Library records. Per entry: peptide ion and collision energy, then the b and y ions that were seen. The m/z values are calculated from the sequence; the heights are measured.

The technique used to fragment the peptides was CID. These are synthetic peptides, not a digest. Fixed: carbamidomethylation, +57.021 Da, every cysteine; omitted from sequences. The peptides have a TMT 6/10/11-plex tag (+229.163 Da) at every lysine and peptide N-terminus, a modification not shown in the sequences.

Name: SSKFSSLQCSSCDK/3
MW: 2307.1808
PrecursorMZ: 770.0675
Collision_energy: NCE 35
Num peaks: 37
317.202 5 b1
326.170 2 y3++
376.276 46 y1
381.250 3 b3++
404.234 1 b2
454.784 4 b4++
491.303 12 y2
493.218 2 y6++
498.300 18 b5++
541.816 26 b6++
557.247 1 y7++
598.358 34 b7++
651.333 17 y3
657.305 2 y9++
662.387 79 b8++
700.821 2 y10++
738.365 82 y4
742.403 47 b9++
761.492 28 b3
785.919 12 b10++
825.397 25 y5
829.435 14 b11++
908.561 4 b4
909.450 2 b12++
952.984 3 y12++
966.963 100 b13++
985.428 28 y6
995.593 3 b5
996.500 13 y13++
1082.625 4 b6
1113.487 7 y7
1195.709 8 b7
1226.571 2 y8
1313.603 2 y9
1323.767 5 b8
1400.635 1 y10
1483.798 1 b9

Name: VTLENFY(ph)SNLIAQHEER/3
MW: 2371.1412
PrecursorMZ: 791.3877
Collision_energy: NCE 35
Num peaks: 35
285.635 1 y4++
304.162 11 y2
329.239 5 b1
385.183 6 y6++
430.286 5 b2
433.204 8 y3
441.725 10 y7++
498.267 5 y8++
543.370 11 b3
555.289 6 y9++
570.263 29 y4
598.805 8 y10++
672.413 30 b4
698.322 21 y5
720.319 5 y11++
769.359 100 y6
786.456 5 b5
850.875 6 y13++
882.443 49 y7
915.396 5 y14++
933.524 33 b6
970.479 9 b14++
971.938 4 y15++
995.527 8 y8
1022.462 3 y16++
1035.001 26 b15++
1099.522 18 b16++
1109.570 9 y9
1176.554 12 b7
1196.602 9 y10
1263.586 3 b8
1377.629 11 b9
1439.631 3 y11
1490.713 8 b10
1603.797 3 b11

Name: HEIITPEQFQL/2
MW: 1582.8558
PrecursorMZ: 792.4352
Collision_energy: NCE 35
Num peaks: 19
260.160 2 y2
367.229 2 b1
407.229 4 y3
496.272 4 b2
525.295 2 b7++
535.287 3 y4
589.324 30 b8++
609.356 11 b3
662.859 26 b9++
722.440 44 b4
726.888 100 b10++
761.383 55 y6
823.488 76 b5
862.430 27 y7
975.515 5 y8
1049.583 13 b7
1088.599 1 y9
1177.641 20 b8
1324.710 18 b9

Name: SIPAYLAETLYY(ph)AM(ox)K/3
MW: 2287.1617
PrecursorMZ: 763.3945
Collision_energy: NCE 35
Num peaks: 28
297.678 2 y3++
317.202 2 b1
376.276 75 y1
419.193 5 y4++
430.286 12 b2
500.724 10 y5++
523.311 38 y2
527.339 4 b3
557.266 28 y6++
594.348 67 y3
598.376 26 b4
607.790 30 y7++
672.311 42 y8++
707.830 31 y9++
837.378 75 y4
845.904 11 y11++
874.524 25 b6
881.422 10 y12++
929.949 11 y13++
945.561 12 b7
986.491 4 y14++
1000.441 100 y5
1074.603 20 b8
1113.525 17 y6
1175.651 20 b9
1214.573 5 y7
1288.735 23 b10
1694.828 2 b12

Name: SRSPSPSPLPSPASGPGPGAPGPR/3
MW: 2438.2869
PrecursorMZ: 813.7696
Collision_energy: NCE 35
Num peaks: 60
280.671 1 b3++
317.202 1 b1
326.182 3 y7++
329.193 2 y3
372.714 5 b5++
421.240 1 b6++
426.246 30 y4
431.730 7 y10++
464.756 13 b7++
473.303 5 b2
475.246 4 y11++
497.283 8 y5
510.765 1 y12++
513.282 22 b8++
554.305 6 y6
559.291 85 y13++
560.335 10 b3
569.825 92 b9++
602.807 9 y14++
618.351 18 b10++
651.357 79 y7
661.867 58 b11++
707.875 2 y16++
708.379 12 y8
710.393 7 b12++
744.420 9 b5
745.912 34 b13++
756.402 12 y17++
789.428 37 b14++
799.918 3 y18++
805.432 49 y9
817.939 2 b15++
841.473 1 b6
848.444 3 y19++
862.453 45 y10
866.465 2 b16++
894.976 11 b17++
928.505 27 b7
940.487 5 y21++
943.502 1 b18++
949.485 44 y11
972.013 1 b19++
984.003 2 y22++
1007.531 24 b20++
1020.522 16 y12
1025.558 2 b8
1062.053 3 y23++
1117.575 69 y13
1133.095 4 b23++
1138.642 100 b9
1204.607 17 y14
1301.660 89 y15
1322.727 12 b11
1414.744 5 y16
1490.816 2 b13
1511.797 5 y17
1577.849 1 b14
1634.870 4 b15
1695.881 2 y19
1879.966 1 y21

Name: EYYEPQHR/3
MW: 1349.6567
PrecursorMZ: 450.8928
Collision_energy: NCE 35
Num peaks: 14
175.119 9 y1
269.148 77 y4++
312.178 12 y2
333.670 4 y5++
359.213 5 b1
415.201 4 y6++
440.236 19 y3
496.733 3 y7++
522.276 47 b2
537.289 100 y4
588.780 6 b7++
666.332 5 y5
685.339 48 b3
814.382 32 b4